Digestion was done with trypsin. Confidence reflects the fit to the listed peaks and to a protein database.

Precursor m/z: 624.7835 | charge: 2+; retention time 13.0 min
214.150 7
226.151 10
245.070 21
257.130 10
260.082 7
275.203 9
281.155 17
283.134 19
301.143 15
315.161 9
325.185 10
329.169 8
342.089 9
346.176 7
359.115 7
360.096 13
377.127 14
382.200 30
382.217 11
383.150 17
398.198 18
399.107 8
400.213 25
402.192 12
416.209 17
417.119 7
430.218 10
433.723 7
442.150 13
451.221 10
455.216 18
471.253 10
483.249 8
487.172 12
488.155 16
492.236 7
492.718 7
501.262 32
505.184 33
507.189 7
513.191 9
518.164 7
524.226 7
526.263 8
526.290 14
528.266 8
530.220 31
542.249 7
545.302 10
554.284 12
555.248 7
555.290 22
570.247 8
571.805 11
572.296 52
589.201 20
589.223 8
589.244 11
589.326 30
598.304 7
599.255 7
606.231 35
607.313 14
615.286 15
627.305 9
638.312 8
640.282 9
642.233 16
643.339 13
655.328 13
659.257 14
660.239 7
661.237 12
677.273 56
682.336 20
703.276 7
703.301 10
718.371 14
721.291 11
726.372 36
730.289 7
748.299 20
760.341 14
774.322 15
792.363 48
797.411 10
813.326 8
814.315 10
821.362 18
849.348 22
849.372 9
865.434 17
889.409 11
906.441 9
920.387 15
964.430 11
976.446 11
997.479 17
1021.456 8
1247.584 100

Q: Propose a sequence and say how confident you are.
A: GAVTATAATAGDNE (99%)

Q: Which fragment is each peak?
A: y7+ (677.273) | b7+ (572.296) | b9-H2O+ (726.372) | y6+ (606.231) | y5+ (505.184) | b6+ (501.262) | b5-H2O+ (382.200) | b5+ (400.213) | y9+ (849.348) | y2-NH3+ (245.070) | y8+ (748.299) | y6-NH3+ (589.201) | y5-NH3+ (488.155) | y10+ (920.387) | y7-H2O+ (659.257) | y3+ (377.127) | y3-NH3+ (360.096) | b8+ (643.339) | y5-H2O+ (487.172) | b7-H2O+ (554.284) | b10-H2O+ (797.411) | ATAA internal (315.161) | b6-H2O+ (483.249) | y11+ (1021.456) | y3-H2O+ (359.115) | y7-NH3+ (660.239) | y8-H2O+ (730.289) | y4-NH3+ (417.119)

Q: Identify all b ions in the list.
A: b5, b6, b7 and b8.

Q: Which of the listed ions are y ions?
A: y3, y5, y6, y7, y8, y9, y10 and y11.

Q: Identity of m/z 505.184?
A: The ion y5+ gives the peak at m/z 505.184; it corresponds to the last 5 residues (AGDNE), charge 1+.